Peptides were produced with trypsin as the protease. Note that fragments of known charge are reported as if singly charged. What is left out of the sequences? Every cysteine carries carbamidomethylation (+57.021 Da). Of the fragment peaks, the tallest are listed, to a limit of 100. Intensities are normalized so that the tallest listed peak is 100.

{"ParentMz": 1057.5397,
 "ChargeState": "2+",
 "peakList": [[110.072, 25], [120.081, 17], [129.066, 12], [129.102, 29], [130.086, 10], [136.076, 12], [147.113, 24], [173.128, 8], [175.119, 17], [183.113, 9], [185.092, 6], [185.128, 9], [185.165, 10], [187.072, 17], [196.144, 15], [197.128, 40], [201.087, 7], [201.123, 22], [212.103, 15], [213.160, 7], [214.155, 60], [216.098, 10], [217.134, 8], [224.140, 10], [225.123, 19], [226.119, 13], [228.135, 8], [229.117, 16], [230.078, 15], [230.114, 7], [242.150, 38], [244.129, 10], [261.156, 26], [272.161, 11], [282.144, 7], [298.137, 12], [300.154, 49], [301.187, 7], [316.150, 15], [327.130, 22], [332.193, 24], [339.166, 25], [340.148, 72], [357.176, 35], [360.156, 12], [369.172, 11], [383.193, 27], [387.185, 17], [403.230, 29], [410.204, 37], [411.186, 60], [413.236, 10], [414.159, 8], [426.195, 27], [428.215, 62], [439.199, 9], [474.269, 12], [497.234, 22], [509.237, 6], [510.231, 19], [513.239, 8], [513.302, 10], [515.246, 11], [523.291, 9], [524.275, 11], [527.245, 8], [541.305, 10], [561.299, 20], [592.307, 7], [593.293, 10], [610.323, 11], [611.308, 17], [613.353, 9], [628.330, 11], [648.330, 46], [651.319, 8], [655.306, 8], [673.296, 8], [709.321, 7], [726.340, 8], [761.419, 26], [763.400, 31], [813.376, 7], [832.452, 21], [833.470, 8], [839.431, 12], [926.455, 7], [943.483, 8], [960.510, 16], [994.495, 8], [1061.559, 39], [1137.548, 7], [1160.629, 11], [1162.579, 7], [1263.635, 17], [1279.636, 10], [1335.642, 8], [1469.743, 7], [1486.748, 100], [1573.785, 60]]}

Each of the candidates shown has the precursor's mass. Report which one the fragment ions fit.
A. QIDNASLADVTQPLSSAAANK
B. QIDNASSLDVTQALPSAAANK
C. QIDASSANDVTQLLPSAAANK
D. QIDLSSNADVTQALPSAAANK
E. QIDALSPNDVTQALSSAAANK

E (QIDALSPNDVTQALSSAAANK).

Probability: 99%
Labelled peaks:
147.113  y(1)
261.156  y(2)
332.193  y(3)
403.230  y(4)
474.269  y(5)
561.299  y(6)
648.330  y(7)
761.419  y(8)
832.452  y(9)
960.510  y(10)
1061.559  y(11)
1160.629  y(12)
1486.748  y(15)
1573.785  y(16)
242.150  b(2)
357.176  b(3)
428.215  b(4)
628.330  b(6)
839.431  b(8)
129.102  y(1)-H2O
130.086  y(1)-NH3
244.129  y(2)-NH3
943.483  y(10)-NH3
224.140  b(2)-H2O
225.123  b(2)-NH3
339.166  b(3)-H2O
340.148  b(3)-NH3
410.204  b(4)-H2O
411.186  b(4)-NH3
523.291  b(5)-H2O
524.275  b(5)-NH3
610.323  b(6)-H2O
611.308  b(6)-NH3
1137.548  b(11)-NH3
1335.642  b(13)-H2O
214.155  a(2)
173.128  int(LS-CO)
183.113  int(LS-H2O)
185.092  int(SP)
185.128  int(AL)
187.072  int(DA)
201.123  int(LS)
212.103  int(PN)
229.117  int(ID)
230.078  int(ND)
230.114  int(TQ)
272.161  int(ALS)
298.137  int(DVT-H2O)
300.154  int(IDA)
316.150  int(DVT)
327.130  int(PND)
387.185  int(DALS)
413.236  int(IDAL)
414.159  int(SPND)
426.195  int(PNDV)
527.245  int(PNDVT)
655.306  int(PNDVTQ)